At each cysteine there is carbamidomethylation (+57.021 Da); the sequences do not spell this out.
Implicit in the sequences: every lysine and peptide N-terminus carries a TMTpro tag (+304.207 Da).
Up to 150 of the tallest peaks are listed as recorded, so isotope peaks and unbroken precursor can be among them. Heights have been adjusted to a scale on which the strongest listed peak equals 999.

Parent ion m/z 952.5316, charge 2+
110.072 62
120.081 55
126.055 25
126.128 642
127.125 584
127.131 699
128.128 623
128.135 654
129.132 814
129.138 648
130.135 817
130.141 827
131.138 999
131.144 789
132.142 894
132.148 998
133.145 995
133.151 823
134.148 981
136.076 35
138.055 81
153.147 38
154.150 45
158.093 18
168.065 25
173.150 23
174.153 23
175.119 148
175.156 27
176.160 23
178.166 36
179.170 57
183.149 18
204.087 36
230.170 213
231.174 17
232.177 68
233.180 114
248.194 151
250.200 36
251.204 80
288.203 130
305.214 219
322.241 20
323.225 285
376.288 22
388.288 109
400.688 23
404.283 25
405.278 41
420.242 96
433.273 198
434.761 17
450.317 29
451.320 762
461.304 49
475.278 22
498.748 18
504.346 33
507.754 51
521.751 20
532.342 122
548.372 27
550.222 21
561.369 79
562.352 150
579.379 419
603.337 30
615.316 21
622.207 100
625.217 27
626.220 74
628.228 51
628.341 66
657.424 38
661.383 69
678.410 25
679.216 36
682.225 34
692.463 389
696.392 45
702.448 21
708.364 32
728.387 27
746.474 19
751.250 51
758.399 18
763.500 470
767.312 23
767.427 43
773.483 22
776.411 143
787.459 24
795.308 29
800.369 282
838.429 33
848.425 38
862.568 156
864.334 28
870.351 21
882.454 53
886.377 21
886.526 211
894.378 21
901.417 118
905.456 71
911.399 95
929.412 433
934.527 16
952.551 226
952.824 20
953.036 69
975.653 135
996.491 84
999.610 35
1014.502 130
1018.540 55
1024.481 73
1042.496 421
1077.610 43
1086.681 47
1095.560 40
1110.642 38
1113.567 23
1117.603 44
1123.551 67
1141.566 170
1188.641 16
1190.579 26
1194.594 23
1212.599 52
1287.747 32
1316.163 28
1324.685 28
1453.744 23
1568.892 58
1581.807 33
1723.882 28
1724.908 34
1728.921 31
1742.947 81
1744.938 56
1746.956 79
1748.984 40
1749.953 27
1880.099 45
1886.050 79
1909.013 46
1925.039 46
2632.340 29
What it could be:
  QVEDELVALQK with an aluminium ion in place of three protons (+23.958 Da); the site is not settled (0.90)
Species: Python bivittatus
Fragment annotation: reporter ion 126.128, reporter ion 127.125, reporter ion 127.131, reporter ion 128.128, reporter ion 128.135, reporter ion 129.132, reporter ion 129.138, reporter ion 130.135, reporter ion 130.141, reporter ion 131.138, reporter ion 131.144, reporter ion 132.142, reporter ion 132.148, reporter ion 133.145, reporter ion 133.151, reporter ion 134.148, tag ion 305.214, a1 405.278, b1 433.273, y1 451.320, a2 504.346, b2 532.342, y2-H2O 561.369, y2-NH3 562.352, y2 579.379, b3 661.383, y3 692.463, y4-NH3 746.474, y4 763.500, b4 800.369, y5 862.568, a5 901.417, b5-H2O 911.399, b5 929.412, y6 975.653, a6 1014.502, b6-H2O 1024.481, b6 1042.496, y7-H2O 1086.681, a7 1113.567, b7-H2O 1123.551, b7 1141.566, b8-H2O 1194.594, b8 1212.599, b10 1453.744

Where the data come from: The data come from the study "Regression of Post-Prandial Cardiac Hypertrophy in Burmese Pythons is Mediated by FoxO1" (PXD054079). This one is from Python bivittatus. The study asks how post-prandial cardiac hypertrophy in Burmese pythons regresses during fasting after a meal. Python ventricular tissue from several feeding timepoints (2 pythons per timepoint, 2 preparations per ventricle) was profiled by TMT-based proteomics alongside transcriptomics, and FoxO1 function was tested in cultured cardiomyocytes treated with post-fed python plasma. Sample details: material: heart ventricle tissue; mixed: pooled feeding timepoints (TMT multiplex). The sample was digested using trypsin. Tandem mass spectra were obtained on Q Exactive HF-X. These are deconvoluted peaks, so an ion of higher charge, the precursor included, can appear at its 1+ m/z.